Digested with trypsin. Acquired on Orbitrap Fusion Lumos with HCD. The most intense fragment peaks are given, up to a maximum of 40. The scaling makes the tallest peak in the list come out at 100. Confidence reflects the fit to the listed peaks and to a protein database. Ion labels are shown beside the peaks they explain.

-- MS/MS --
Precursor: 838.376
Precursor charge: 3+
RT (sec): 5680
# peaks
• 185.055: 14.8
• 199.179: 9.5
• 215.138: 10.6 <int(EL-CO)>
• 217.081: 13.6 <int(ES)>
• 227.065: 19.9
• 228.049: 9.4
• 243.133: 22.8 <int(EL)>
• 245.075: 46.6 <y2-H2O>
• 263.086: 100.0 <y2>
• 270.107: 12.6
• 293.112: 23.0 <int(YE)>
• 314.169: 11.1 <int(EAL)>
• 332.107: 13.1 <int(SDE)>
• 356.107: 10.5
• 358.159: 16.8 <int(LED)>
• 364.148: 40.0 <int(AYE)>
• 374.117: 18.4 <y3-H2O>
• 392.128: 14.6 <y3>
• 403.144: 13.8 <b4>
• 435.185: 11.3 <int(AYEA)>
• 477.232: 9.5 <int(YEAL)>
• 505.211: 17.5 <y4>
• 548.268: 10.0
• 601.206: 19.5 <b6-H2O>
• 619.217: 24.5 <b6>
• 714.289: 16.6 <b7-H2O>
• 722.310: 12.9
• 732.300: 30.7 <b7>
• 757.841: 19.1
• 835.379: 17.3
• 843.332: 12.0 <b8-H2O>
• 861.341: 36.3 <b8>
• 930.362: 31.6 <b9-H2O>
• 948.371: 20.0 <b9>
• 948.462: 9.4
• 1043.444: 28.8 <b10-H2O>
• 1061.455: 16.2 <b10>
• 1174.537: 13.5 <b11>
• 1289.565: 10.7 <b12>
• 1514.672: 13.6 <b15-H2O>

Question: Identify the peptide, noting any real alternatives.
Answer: ASDESELESLLDATAYEALLEDE, probability 99%

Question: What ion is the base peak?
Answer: The ion observed at m/z 263.086 is y2. It represents the last 2 residues (DE), charge 1+.

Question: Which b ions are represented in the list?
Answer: b4, b6, b7, b8, b9, b10, b11 and b12.

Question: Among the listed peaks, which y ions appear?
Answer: y2, y3 and y4.

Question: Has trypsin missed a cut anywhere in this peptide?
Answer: It has none.